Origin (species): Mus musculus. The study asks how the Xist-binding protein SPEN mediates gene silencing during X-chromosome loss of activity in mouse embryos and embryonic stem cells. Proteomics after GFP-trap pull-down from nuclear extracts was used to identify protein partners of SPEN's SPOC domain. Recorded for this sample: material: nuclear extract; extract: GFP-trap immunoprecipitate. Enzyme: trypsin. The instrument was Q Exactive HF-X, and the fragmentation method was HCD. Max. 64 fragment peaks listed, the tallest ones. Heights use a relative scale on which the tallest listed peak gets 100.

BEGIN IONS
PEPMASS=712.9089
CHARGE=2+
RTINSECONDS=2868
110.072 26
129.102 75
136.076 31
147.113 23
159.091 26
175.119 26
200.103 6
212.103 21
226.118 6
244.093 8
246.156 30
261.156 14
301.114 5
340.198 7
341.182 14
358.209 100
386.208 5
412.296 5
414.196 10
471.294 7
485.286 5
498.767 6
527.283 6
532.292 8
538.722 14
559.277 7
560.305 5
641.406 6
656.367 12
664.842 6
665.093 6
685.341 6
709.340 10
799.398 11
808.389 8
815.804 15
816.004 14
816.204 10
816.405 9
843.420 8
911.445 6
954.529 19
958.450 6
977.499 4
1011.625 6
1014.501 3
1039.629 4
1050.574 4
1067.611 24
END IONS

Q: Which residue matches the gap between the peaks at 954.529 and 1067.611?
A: With a residue mass of 113.084, leucine or isoleucine (L/I) matches the gap of 113.082.

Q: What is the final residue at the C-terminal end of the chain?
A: K (lysine).

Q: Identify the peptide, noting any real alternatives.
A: IGNELEKGLIPNK - firm, 99%

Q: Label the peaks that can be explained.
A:
m/z 129.102: y1-H2O
m/z 147.113: y1
m/z 261.156: y2
m/z 301.114: GNE internal
m/z 340.198: y3-H2O
m/z 341.182: y3-NH3
m/z 358.209: y3
m/z 414.196: b4
m/z 471.294: y4
m/z 527.283: b5
m/z 656.367: y12(2+)
m/z 954.529: b9
m/z 1011.625: y9
m/z 1050.574: b10-NH3
m/z 1067.611: b10

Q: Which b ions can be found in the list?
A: b4, b5, b9 and b10.

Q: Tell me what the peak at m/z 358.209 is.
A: Assignment for m/z 358.209: y3, i.e. the last 3 residues (PNK), charge 1+.

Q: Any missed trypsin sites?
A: 1, after K7.

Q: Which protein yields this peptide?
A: Tight junction protein 2 (Tjp2, Q9Z0U1), residues 630 to 642.